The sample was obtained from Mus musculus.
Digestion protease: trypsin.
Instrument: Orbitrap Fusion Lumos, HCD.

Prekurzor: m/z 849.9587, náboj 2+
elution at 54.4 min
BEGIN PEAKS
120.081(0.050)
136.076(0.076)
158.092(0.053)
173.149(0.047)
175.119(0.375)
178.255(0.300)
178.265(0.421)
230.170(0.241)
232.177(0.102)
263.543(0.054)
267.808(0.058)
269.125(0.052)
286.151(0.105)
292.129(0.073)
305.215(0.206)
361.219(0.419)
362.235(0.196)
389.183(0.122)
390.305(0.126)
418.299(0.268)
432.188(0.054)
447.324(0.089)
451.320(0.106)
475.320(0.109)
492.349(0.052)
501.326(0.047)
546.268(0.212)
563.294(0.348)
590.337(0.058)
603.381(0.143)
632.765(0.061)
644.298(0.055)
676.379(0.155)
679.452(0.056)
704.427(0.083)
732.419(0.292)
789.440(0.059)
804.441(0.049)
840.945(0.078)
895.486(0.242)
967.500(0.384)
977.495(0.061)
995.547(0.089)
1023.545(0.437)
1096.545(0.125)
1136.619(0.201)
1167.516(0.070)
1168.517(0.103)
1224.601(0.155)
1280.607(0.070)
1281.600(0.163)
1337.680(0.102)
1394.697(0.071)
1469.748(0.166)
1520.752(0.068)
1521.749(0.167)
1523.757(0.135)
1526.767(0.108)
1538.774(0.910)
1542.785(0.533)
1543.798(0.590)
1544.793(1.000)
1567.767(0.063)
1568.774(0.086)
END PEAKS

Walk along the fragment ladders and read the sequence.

The precursor sits at m/z 849.9587 with charge 2+, so the neutral mass is 1697.903 Da.

y ladder from the C-terminus, baseline water + proton = 19.018:
y1 175.119: +156.101 = R
y 563.294: +388.175 = a gap that this step does not resolve
y 676.379: +113.085 = L/I
y 804.441: +128.062 = Q
y 967.500: +163.059 = Y
y 1096.545: +129.045 = E
y 1224.601: +128.056 = Q
y 1337.680: +113.079 = L/I
What is left from the last y ion to MH+: 361.23 = G with the terminal +304.21

b series, N-terminal residue first, counted from a proton (1.007):
b1 362.235: +361.228 = G with the terminal +304.21
b2 475.320: +113.085 = L/I
b3 603.381: +128.061 = Q
b4 732.419: +129.038 = E
b5 895.486: +163.067 = Y
b6 1023.545: +128.059 = Q
b7 1136.619: +113.074 = L/I

These singly charged ions give only part of the sequence: [+304.2071]-GLQEYQL[388.175]R. Mass does not tell L from I, so L stands for either.

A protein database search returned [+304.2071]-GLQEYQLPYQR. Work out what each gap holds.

The gap of 388.175 is PYQ, calculated 388.175.
Total: 1697.906 Da calculated, 1697.903 Da from the precursor.

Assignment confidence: 99%
Peak assignments: 136.076 imm. Y, 158.092 y1-NH3, 175.119 y1, 286.151 y2-NH3, 305.215 intact tag, 362.235 b1, 389.183 internal PYQ, 447.324 a2, 475.320 b2, 546.268 y4-NH3, 563.294 y4, 603.381 b3, 676.379 y5, 704.427 a4, 732.419 b4, 804.441 y6, 895.486 b5, 967.500 y7, 995.547 a6, 1023.545 b6, 1096.545 y8, 1136.619 b7, 1224.601 y9, 1337.680 y10